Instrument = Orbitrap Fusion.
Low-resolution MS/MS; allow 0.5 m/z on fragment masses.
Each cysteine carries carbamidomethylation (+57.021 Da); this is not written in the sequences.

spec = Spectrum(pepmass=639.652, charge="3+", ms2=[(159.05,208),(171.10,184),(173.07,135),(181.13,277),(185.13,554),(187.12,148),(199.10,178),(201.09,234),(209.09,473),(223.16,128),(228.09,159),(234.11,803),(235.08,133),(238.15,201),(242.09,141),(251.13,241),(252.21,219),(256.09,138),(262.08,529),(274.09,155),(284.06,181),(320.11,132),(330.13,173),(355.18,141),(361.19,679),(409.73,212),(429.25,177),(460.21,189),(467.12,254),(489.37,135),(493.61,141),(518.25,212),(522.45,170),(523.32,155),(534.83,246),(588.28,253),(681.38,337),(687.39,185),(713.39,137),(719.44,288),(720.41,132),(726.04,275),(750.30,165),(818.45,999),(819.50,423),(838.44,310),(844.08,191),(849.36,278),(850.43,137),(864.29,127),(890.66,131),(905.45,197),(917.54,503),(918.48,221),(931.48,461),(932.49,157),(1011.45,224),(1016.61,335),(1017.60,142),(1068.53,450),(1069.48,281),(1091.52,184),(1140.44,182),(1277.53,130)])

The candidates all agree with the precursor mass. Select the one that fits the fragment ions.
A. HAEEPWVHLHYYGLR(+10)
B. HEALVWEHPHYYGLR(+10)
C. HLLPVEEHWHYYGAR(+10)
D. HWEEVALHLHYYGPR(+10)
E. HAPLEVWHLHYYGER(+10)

(A)
Match counts for b and y ions: 17 for A, 7 for B, 8 for C, 4 for D and 4 for E.

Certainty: 99%
Annotated peaks: immonium W at 159.05, a2 at 181.13, y1 at 185.13, b2 at 209.09, b4++ at 234.11, b3-H2O at 320.11, y3 at 355.18, y6++ at 409.73, b4 at 467.12, b8++ at 493.61, y4 at 518.25, y8++ at 534.83, y5 at 681.38, y11++ at 726.04, b6 at 750.30, y6 at 818.45, y6 isotope at 819.50, b7 at 849.36, b7 isotope at 850.43, y14++ at 890.66, y7 at 931.48, y7 isotope at 932.49, y8 at 1068.53, y8 isotope at 1069.48